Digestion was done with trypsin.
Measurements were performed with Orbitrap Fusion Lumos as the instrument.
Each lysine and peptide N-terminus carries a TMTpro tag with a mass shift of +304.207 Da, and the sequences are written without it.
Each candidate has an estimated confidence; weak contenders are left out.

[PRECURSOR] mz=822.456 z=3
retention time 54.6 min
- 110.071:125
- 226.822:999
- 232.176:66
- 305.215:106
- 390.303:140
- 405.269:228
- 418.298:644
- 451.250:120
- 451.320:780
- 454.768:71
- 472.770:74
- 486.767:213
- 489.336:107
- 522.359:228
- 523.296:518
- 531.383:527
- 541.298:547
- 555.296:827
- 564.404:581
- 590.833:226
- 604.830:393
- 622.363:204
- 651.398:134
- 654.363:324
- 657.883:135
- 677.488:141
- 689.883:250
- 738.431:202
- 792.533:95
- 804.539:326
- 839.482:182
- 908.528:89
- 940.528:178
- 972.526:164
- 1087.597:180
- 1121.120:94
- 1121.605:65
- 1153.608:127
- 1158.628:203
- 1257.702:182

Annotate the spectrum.
y1	451.320
y2	522.359
y3	651.398
y4	738.431
y5	839.482
y6	940.528
y7	1087.597
y8	1158.628
y9	1257.702
b1	418.298
b2	489.336
b6(2+)	451.250
b7	972.526
b7(2+)	486.767
b8(2+)	555.296
b9(2+)	604.830
b10(2+)	654.363
b11(2+)	689.883
b7-CH4SO	908.528
a1	390.303
imm(H)	110.071
whole tag	305.215

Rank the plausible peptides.
LAHAM[Oxidation]GAHVVAFTTSEAK, probability 99%